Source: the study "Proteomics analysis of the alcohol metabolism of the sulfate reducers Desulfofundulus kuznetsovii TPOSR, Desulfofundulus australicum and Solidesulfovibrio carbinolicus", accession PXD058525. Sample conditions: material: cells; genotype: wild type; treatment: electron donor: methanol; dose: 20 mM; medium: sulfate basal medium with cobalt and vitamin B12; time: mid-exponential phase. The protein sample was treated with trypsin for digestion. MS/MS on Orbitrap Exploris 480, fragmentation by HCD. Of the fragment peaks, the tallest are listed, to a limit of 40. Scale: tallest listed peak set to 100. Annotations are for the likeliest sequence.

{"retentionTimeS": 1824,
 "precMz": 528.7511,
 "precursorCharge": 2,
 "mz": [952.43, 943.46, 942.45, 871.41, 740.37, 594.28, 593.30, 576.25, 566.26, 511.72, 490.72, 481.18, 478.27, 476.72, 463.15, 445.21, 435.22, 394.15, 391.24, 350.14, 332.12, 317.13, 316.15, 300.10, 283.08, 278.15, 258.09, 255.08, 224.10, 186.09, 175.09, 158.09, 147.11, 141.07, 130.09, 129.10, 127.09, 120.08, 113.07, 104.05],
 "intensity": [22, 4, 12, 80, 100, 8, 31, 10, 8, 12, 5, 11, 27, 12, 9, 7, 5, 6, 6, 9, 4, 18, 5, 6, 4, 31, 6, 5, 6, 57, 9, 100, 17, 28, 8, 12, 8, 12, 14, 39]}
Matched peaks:
- y1, 147.11
- y2, 278.15
- y3, 391.24
- y4, 478.27
- y5, 593.30
- y6, 740.37
- y7, 871.41
- y8, 942.45
- b2, 186.09
- b3, 317.13
- y1-H2O, 129.10
- y1-NH3, 130.09
- b3-NH3, 300.10
- a2, 158.09
- int DSI, 316.15
- int FDS-H2O, 332.12
- int FDS, 350.14
- int MFD, 394.15
- int MFDS, 481.18
- imm. M, 104.05
- imm. F, 120.08
Sequences that fit:
#1 NAMFDSIMK 99%
PTMs: none | Theoretical neutral mass: 1055.4780 Da | Error: +9.1 ppm | Bond coverage: 8 of 8 | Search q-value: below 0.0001 | Precursor neutral mass: 1055.488 Da | Residues the ladder does not order: none